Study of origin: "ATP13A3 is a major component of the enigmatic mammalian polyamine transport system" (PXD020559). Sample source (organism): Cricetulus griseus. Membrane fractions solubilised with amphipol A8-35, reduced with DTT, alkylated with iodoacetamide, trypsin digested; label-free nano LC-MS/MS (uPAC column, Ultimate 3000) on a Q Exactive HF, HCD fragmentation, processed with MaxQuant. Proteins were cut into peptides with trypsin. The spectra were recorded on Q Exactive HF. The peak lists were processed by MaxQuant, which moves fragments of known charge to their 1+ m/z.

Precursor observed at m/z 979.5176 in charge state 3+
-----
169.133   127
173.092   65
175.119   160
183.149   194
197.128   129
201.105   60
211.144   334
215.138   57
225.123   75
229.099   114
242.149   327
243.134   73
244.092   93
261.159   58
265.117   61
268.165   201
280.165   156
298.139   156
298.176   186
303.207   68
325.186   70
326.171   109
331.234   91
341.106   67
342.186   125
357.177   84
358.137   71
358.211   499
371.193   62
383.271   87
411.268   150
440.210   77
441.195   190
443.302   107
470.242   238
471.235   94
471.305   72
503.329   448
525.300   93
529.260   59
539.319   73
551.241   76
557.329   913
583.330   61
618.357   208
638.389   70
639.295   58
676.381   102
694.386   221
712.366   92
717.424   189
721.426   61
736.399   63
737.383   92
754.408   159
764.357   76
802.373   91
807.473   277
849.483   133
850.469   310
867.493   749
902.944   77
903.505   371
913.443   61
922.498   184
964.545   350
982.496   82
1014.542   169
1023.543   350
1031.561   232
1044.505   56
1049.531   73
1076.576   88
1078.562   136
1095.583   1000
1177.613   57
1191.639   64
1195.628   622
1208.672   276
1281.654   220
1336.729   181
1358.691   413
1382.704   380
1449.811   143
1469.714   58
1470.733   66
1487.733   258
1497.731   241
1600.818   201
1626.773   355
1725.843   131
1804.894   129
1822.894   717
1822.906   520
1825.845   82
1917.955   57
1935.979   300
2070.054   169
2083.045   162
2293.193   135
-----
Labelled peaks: 331.234 = y3 +ALK; 557.329 = y5 +PE; 694.386 = y6 +H; 807.473 = y7 +L; 922.498 = y8 +D; 1023.543 = y9 +T; 1195.628 = y11 +TA; 1358.691 = y12 +Y; 1487.733 = y13 +E; 1600.818 = y14 +L; 2070.054 = y18; 211.144 = b2 +IP; 298.176 = b3 +S; 638.389 = b6 +LLN; 867.493 = b8 +TQ; 964.545 = b9 +P; 1095.583 = b10 +M; 1208.672 = b11 +L; 1336.729 = b12 +Q; 1449.811 = b13 +L; 539.319 = y5-H2O; 676.381 = y6-H2O; 1076.576 = y10-H2O; 1177.613 = y11-H2O; 1469.714 = y13-H2O; 280.165 = b3-H2O; 721.426 = b7-H2O; 849.483 = b8-H2O; 850.469 = b8-NH3; 1078.562 = b10-NH3; 1191.639 = b11-NH3; 183.149 = a2; 173.092 = int. TA; 201.105 = int. PM-CO; 215.138 = int. LE-CO; 225.123 = int. LE-H2O; 229.099 = int. PM; 242.149 = int. LQ; 243.134 = int. LE; 265.117 = int. YT; 298.139 = int. PEA; 342.186 = int. PML; 371.193 = int. QLE; 470.242 = int. QPML; 525.300 = int. PSLLN; 583.330 = int. PMLQL; 712.366 = int. PMLQLE
Ranking:
1. IPSLLNTQPMLQLEYTATDLHPEALK (0.98)
Precursor mass error: -1.9 ppm
Bonds covered: 17 of 25
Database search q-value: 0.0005
Neutral mass: 2935.531 Da
Order not shown by the fragments: I1-P2, L4-N6, T7-Q8, T16-A17, P22-E23, A24-K26